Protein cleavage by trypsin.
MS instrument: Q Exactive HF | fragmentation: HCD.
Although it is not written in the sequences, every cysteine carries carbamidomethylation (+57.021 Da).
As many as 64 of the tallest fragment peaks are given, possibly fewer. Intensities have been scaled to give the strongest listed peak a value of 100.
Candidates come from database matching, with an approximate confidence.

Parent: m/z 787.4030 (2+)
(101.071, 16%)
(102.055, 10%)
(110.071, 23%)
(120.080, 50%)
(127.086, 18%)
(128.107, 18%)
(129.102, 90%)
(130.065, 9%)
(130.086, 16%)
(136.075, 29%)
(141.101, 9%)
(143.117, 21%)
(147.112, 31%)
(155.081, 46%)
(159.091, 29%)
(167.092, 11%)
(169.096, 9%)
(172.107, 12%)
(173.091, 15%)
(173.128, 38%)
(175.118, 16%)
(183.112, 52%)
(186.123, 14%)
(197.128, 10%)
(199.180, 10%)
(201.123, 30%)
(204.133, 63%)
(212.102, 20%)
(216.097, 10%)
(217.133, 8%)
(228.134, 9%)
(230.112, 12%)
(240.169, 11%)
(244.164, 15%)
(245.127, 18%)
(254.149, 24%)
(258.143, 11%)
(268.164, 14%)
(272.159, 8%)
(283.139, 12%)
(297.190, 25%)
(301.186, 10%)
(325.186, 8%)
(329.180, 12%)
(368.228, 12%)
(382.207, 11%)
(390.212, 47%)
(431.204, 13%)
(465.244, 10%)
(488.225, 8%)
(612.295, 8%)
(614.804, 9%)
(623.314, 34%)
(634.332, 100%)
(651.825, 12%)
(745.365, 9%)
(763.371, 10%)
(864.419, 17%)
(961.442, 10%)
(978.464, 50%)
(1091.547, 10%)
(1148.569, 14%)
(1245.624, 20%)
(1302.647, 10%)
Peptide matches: {"VTAGPGINTEPFWGK": "99%"}
PTMs: none
Mass error: -1.4 ppm
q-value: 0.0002
Observed mass: 1572.791 Da
Residues whose order the peaks leave open: V1-T2, P11-F12
Marked peaks: 147.112 [y1], 204.133 [y2], 390.212 [y3], 634.332 [y5], 763.371 [y6], 864.419 [y7], 978.464 [y8], 1091.547 [y9], 1148.569 [y10], 1245.624 [y11], 623.314 [y11++], 1302.647 [y12], 651.825 [y12++], 201.123 [b2], 272.159 [b3], 329.180 [b4], 129.102 [y1-H2O], 130.086 [y1-NH3], 186.123 [y2-H2O], 745.365 [y6-H2O], 961.442 [y8-NH3], 614.804 [y11-NH3++], 183.112 [b2-H2O], 254.149 [b3-H2O], 465.244 [b6-H2O], 173.128 [a2], 244.164 [a3], 301.186 [a4], 127.086 [internal GP-CO], 155.081 [internal GP], 173.091 [internal TA], 212.102 [internal GPG], 216.097 [internal NT], 217.133 [internal PF-CO], 228.134 [internal IN], 230.112 [internal TAG], 245.127 [internal PF], 268.164 [internal PGI], 283.139 [internal AGPG], 325.186 [internal GPGI], 382.207 [internal PGIN], 431.204 [internal PFW], 488.225 [internal PFWG], 612.295 [internal PGINTE], 102.055 [E immonium], 120.080 [F immonium], 159.091 [W immonium]